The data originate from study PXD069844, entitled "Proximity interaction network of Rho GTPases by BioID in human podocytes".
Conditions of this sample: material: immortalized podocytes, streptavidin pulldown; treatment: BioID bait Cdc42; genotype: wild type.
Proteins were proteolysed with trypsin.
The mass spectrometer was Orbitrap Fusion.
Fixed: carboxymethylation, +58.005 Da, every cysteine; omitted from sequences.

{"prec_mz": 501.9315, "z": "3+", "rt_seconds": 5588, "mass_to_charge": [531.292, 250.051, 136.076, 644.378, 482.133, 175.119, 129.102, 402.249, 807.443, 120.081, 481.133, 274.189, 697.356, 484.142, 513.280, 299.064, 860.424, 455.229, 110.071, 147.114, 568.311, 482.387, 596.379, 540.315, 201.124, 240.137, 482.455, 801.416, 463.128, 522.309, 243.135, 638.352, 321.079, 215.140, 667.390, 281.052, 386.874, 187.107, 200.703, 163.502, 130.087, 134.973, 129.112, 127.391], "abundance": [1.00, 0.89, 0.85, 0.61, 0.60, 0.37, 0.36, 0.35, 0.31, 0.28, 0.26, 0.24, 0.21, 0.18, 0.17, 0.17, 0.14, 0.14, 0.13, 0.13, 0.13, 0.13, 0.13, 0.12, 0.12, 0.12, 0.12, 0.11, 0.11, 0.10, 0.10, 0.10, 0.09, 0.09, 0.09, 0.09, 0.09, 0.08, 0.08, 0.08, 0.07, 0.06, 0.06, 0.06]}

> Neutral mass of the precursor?
1502.773 Da, which is the difference m/z − 1.00728 multiplied by 3.

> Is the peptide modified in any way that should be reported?
Yes, the peptide bears cyclisation to pyroglutamate on the N-terminus.

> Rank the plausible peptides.
(pyro)-QKQSLEYLEQVR - confident, 99%

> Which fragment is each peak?
136.076 [Y immonium] | 175.119 [y1] | 201.124 [internal SL] | 215.140 [internal LE-CO] | 240.137 [b2] | 243.135 [internal LE] | 274.189 [y2] | 402.249 [y3] | 455.229 [b4] | 513.280 [y4-H2O] | 531.292 [y4] | 540.315 [a5] | 568.311 [b5] | 644.378 [y5] | 697.356 [b6] | 807.443 [y6] | 860.424 [b7]

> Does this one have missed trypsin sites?
1: after K2.